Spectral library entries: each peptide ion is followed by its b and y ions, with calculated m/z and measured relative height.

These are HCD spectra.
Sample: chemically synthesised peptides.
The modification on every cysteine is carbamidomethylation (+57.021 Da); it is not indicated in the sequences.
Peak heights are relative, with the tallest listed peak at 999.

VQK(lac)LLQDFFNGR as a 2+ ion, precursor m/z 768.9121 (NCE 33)
	175.119 = 83 "y1"
	228.134 = 314 "b2"
	232.140 = 101 "y2"
	346.183 = 119 "y3"
	428.250 = 788 "b3"
	493.252 = 146 "y4"
	541.334 = 95 "b4"
	640.320 = 567 "y5"
	654.419 = 21 "b5"
	655.349 = 12 "y10++"
	755.347 = 403 "y6"
	883.406 = 620 "y7"
	996.490 = 999 "y8"
	1109.574 = 772 "y9"
	1309.690 = 693 "y10"
	1437.749 = 8 "y11"

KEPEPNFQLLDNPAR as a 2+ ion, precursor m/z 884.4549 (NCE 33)
	175.119 = 155 "y1"
	246.156 = 13 "y2"
	258.145 = 140 "b2"
	343.209 = 157 "y3"
	355.198 = 28 "b3"
	457.252 = 582 "y4"
	463.756 = 7 "y8++"
	484.240 = 151 "b4"
	542.277 = 5 "b9++"
	572.279 = 168 "y5"
	642.838 = 532 "y11++"
	685.363 = 259 "y6"
	695.336 = 19 "b6"
	707.360 = 14 "y12++"
	755.886 = 165 "y13++"
	798.447 = 306 "y7"
	820.407 = 168 "y14++"
	926.505 = 234 "y8"
	1073.574 = 248 "y9"
	1083.547 = 22 "b9"
	1187.617 = 135 "y10"
	1196.631 = 6 "b10"
	1284.670 = 999 "y11"
	1311.658 = 62 "b11"
	1413.712 = 82 "y12"
	1425.701 = 18 "b12"
	1510.765 = 448 "y13"
	1639.807 = 49 "y14"

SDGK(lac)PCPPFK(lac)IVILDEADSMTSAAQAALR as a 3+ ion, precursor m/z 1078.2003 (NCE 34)
	175.119 = 625 "y1"
	203.066 = 63 "b2"
	288.203 = 269 "y2"
	359.240 = 292 "y3"
	430.277 = 294 "y4"
	460.204 = 501 "b4"
	558.336 = 351 "y5"
	629.373 = 453 "y6"
	700.410 = 448 "y7"
	787.442 = 840 "y8"
	888.490 = 999 "y9"
	1019.530 = 505 "y10"
	1106.562 = 645 "y11"
	1221.589 = 598 "y12"
	1292.626 = 350 "y13"
	1421.669 = 199 "y14"
	1536.696 = 446 "y15"
	1649.780 = 157 "y16"
	1762.864 = 94 "y17"

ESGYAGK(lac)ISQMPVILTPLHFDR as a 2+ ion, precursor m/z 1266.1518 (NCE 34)
	175.119 = 301 "y1"
	437.214 = 88 "y3"
	508.204 = 74 "b5"
	565.225 = 56 "b6"
	574.273 = 91 "y4"
	765.341 = 148 "b7"
	767.385 = 58 "b14++"
	784.410 = 489 "y6"
	878.425 = 91 "b8"
	885.458 = 298 "y7"
	998.542 = 216 "y8"
	1111.626 = 122 "y9"
	1307.747 = 999 "y11"
	1438.787 = 257 "y12"
	1566.846 = 93 "y13"
	1653.878 = 349 "y14"
	1766.962 = 213 "y15"